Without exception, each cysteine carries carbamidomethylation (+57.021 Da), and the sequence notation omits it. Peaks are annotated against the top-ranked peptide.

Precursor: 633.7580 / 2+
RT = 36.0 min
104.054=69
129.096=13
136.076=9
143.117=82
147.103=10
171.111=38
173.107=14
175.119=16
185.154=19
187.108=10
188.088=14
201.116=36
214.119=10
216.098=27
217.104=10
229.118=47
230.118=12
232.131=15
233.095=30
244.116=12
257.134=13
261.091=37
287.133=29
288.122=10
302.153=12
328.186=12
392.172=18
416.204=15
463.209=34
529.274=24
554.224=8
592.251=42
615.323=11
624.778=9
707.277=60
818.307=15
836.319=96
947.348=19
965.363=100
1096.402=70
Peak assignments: 175.119 [y1+ +R] | 392.172 [y3+ +CG] | 463.209 [y4+ +A] | 592.251 [y5+ +E] | 707.277 [y6+ +D] | 836.319 [y7+ +E] | 965.363 [y8+ +E] | 1096.402 [y9+ +M] | 171.111 [b2+ +GI] | 302.153 [b3+ +M] | 818.307 [y7-H2O+] | 947.348 [y8-H2O+] | 143.117 [a2+] | 233.095 [internal ME-CO] | 261.091 [internal ME] | 104.054 [immonium M]
ID: GIMEEDEACGR [0.99]
PTMs: only the fixed ones
Theoretical neutral mass: 1265.5016 Da
Bonds covered: 8 of 10
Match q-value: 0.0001
Species: Homo sapiens
Precursor neutral mass: 1265.501 Da
Order not shown by the fragments: G1-I2, C9-G10

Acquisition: Species: Homo sapiens. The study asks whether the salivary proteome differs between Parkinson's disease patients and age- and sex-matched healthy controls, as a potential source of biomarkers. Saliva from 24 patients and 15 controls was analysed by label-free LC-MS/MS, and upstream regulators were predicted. Sample details: material: saliva. The protease used was trypsin. Acquired on Q Exactive.